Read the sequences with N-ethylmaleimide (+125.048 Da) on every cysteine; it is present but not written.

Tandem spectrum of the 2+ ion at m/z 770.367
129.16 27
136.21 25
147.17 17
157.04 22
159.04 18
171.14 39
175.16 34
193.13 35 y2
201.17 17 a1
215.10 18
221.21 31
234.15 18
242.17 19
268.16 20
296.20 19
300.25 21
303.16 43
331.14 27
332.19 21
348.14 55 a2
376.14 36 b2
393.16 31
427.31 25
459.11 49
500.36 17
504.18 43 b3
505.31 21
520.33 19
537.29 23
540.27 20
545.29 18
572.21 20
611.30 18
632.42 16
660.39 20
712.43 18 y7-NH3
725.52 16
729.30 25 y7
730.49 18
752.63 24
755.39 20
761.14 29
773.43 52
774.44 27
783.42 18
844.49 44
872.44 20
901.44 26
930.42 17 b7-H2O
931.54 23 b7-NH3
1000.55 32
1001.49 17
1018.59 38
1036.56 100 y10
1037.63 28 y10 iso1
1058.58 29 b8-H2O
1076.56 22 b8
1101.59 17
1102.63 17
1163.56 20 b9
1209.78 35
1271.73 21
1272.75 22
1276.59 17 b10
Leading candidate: CFQPPIHQSLASS (near certain, 99%)
Elemental formula: C68H102N18O21S
Theoretical neutral mass: 1538.7188 Da
Backbone bonds with an ion: 7 of 12
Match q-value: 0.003
Observed mass: 1538.719 Da
Order not fixed by the main ion series: C1-F2, P4-I6, H7-Q8

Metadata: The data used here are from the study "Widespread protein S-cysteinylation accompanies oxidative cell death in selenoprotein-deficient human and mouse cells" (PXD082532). Species in the dataset: Homo sapiens and Mus musculus. Protein digestion was performed with trypsin. Data were collected with HCD fragmentation on Orbitrap Fusion Lumos. MS2 resolution: low (0.5 m/z tolerance).